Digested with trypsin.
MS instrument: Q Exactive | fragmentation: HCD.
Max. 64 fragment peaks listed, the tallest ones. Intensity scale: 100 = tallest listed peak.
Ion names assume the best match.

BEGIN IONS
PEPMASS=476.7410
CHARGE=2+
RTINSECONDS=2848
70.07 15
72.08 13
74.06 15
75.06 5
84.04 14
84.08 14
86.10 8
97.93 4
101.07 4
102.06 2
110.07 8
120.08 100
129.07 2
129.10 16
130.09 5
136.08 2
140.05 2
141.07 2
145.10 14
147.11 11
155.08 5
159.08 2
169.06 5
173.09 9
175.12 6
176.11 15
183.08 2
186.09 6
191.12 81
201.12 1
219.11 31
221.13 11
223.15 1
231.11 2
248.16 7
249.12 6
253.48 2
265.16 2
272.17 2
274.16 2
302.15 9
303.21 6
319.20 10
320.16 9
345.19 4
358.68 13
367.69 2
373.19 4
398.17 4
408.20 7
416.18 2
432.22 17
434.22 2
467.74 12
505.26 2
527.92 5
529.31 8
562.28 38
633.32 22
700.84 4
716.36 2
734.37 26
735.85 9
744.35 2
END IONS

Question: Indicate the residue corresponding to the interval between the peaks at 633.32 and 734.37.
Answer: Between the peaks lies a gap of 101.05, matching threonine (T), for which the residue mass is 101.05.

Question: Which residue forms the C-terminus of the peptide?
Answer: Lysine (K)

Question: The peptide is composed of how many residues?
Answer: Peptide length = 10 residues.

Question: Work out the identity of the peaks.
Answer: 147.11 is y1 +K | 248.16 is y2 +T | 319.20 is y3 +A | 434.22 is y4 +D | 505.26 is y5 +A | 562.28 is y6 +G | 633.32 is y7 +A | 734.37 is y8 +T | 367.69 is y8^2 | 219.11 is b2 +AF | 320.16 is b3 +T | 129.10 is y1-18 | 130.09 is y1-17 | 716.36 is y8-18 | 358.68 is y8-18^2 | 432.22 is y9-18^2 | 302.15 is b3-18 | 373.19 is b4-18 | 191.12 is a2 | 467.74 is prec-18^2 | 101.07 is int AG-28 | 129.07 is int AG | 145.10 is int TA-28 | 155.08 is int TA-18 | 173.09 is int TA | 221.13 is int FT-28 | 231.11 is int FT-18 | 249.12 is int FT | 74.06 is immonium T | 84.08 is immonium K-17 | 120.08 is immonium F

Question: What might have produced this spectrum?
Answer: AFTAGADATK (near certain)

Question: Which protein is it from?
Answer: Uncharacterized protein (NEMVEDRAFT_v1g240344, A7RS81), residues 396 to 405.

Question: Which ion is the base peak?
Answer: m/z 120.08 = immonium F; the immonium ion of phenylalanine.

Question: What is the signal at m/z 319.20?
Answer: m/z 319.20 corresponds to y3, i.e. the last 3 residues (ATK), charge 1+.

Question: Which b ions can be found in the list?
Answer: b2 and b3.